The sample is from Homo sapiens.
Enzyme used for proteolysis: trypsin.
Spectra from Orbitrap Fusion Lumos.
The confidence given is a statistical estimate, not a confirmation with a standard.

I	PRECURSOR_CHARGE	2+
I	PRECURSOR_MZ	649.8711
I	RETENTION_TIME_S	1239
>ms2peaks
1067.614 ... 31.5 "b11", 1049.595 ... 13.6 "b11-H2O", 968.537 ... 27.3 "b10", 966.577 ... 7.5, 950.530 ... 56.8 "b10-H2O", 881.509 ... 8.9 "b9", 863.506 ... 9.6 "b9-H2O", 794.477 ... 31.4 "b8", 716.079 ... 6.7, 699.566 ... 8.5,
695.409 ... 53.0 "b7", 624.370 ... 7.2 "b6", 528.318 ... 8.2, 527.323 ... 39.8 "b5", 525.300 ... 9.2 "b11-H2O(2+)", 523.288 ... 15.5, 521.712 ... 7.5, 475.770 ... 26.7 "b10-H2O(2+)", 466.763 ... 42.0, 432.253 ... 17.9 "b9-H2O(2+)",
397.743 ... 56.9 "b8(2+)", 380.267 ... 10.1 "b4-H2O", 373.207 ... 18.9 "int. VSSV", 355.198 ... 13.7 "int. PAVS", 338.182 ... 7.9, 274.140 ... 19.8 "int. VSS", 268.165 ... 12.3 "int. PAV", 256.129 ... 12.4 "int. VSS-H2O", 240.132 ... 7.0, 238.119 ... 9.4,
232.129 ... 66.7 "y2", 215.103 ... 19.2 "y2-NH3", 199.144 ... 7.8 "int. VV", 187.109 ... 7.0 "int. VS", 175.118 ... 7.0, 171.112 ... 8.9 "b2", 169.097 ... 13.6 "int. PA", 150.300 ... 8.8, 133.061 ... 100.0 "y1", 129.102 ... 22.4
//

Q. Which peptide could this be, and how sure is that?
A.
  VAKVEPAVSSVVN	confident

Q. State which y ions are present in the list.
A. y1 and y2.

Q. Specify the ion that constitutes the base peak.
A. m/z 133.061 is y1: the last residue (N), charge 1+.